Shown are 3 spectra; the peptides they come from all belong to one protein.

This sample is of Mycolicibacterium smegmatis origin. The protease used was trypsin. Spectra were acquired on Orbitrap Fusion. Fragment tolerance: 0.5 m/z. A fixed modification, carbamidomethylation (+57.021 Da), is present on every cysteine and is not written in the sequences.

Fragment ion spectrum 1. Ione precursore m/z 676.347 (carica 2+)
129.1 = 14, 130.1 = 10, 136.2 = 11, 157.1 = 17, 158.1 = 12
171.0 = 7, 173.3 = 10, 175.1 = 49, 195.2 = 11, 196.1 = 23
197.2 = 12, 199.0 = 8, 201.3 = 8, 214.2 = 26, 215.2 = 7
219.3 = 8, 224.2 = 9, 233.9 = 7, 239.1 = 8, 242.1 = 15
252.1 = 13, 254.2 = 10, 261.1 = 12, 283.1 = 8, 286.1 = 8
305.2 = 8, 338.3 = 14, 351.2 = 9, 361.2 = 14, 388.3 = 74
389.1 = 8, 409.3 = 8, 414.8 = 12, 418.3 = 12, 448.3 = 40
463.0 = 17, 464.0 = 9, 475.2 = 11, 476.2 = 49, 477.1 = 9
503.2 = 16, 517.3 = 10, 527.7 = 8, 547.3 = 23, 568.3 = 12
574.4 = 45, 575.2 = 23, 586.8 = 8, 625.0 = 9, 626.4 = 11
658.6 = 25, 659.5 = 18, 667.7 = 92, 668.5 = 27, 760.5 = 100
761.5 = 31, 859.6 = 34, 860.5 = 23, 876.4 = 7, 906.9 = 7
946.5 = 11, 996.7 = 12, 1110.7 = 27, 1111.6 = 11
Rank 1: QLGGHVWADGGVR
Chance of being right: 0.99
Lower-ranked matches: none
Annotation: 175.1 y1, 388.3 y4, 503.2 y5, 574.4 y6, 760.5 y7, 859.6 y8, 996.7 y9, 527.7 y10++, 1110.7 y11, 242.1 b2, 157.1 y1-H2O, 224.2 b2-H2O, 338.3 b4-H2O, 475.2 b5-H2O, 476.2 b5-NH3, 946.5 b9-H2O, 214.2 a2, 667.7 precursor-H2O++, 477.1 b5-NH3 13C, 761.5 y7 13C, 860.5 y8 13C, 1111.6 y11 13C

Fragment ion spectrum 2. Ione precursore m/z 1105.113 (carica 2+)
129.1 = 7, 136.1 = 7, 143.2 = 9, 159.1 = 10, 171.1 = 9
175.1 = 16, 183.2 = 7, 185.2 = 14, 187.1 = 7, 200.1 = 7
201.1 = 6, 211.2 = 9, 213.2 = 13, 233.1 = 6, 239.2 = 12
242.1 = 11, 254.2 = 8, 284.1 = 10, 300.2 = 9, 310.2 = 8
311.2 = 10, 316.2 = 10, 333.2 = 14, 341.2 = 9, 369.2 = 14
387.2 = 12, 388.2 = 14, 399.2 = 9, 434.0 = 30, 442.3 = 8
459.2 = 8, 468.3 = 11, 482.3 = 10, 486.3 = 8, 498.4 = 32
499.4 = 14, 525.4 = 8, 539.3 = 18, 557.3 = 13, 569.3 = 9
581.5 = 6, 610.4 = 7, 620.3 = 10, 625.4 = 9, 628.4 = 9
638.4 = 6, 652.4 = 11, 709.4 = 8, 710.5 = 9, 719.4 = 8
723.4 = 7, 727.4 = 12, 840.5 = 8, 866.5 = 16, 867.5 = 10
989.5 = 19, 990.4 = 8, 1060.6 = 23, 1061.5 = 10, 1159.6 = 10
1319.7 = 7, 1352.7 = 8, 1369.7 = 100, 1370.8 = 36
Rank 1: AVASLDLGLPLVAGNVVSAEGTR
Chance of being right: 0.99
Lower-ranked matches: none
Annotation: 175.1 y1, 333.2 y3, 620.3 y6, 719.4 y7, 989.5 y10, 1060.6 y11, 1159.6 y12, 1369.7 y14, 171.1 b2, 242.1 b3, 442.3 b5, 557.3 b6, 727.4 b8, 840.5 b9, 316.2 y3-NH3, 1352.7 y14-NH3, 311.2 b4-H2O, 539.3 b6-H2O, 652.4 b7-H2O, 709.4 b8-H2O, 143.2 a2, 990.4 y10 13C, 1061.5 y11 13C, 1370.8 y14 13C

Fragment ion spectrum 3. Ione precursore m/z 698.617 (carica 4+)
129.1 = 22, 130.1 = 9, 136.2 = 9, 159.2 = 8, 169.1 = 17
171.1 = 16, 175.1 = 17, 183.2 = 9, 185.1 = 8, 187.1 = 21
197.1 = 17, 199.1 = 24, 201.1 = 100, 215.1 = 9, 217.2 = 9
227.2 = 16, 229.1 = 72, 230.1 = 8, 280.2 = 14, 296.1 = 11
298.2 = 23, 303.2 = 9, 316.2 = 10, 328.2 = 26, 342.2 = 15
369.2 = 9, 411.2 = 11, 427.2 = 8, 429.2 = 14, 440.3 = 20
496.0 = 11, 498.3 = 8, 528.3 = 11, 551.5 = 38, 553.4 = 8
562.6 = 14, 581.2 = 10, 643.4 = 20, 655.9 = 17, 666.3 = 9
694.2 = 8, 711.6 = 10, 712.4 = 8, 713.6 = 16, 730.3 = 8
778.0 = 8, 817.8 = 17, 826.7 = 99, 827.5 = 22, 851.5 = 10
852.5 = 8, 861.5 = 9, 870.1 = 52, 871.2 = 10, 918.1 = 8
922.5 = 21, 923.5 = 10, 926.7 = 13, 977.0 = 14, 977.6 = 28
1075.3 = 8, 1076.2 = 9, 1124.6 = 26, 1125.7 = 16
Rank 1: DLVVDTPVTLSPEDSVSDANALLHKR
Chance of being right: 0.99
Lower-ranked matches: none
Annotation: 175.1 y1, 303.2 y2, 440.3 y3, 553.4 y4, 666.3 y5, 851.5 y7, 922.5 y8, 1124.6 y10, 655.9 y12++, 713.6 y13++, 778.0 y14++, 826.7 y15++, 551.5 y15+++, 870.1 y16++, 977.0 y18++, 1075.3 y20++, 229.1 b2, 328.2 b3, 427.2 b4, 643.4 b6, 201.1 a2, 926.7 y17++ or b18-H2O++, 694.2 precursor-H2O++++, 923.5 y8 13C

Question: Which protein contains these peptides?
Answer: GMP reductase (guaB1, A0QYE8).

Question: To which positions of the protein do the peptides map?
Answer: DLVVDTPVTLSPEDSVSDANALLHKR (93-118), AVASLDLGLPLVAGNVVSAEGTR (260-282), QLGGHVWADGGVR (327-339).

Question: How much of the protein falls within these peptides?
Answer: Out of 478 residues, 62; that is 13%.